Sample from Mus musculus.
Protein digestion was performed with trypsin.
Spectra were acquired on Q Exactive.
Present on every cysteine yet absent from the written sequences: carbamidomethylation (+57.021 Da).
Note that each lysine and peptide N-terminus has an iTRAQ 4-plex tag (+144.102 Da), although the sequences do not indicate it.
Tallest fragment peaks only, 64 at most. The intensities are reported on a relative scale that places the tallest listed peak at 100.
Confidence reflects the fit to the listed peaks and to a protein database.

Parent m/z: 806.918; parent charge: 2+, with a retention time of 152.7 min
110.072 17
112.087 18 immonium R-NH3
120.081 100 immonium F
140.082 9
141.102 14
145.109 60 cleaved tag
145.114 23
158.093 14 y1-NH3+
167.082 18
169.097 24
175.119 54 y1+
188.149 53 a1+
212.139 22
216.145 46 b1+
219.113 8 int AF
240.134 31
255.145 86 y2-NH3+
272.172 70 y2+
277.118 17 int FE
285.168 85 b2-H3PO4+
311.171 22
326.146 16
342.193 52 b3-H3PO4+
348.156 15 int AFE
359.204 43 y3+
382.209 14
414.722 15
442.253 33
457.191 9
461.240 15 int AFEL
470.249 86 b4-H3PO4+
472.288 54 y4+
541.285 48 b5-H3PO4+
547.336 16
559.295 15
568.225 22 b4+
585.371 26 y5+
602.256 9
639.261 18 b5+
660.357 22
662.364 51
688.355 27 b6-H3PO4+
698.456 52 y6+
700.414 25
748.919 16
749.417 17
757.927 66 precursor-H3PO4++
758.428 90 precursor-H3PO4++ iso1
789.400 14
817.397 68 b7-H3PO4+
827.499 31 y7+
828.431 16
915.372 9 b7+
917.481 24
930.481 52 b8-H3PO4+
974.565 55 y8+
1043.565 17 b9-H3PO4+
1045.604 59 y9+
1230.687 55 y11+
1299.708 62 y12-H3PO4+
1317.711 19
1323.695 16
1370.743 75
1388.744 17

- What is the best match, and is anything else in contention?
  AS[Phospho]GQAFELILSPR (99%)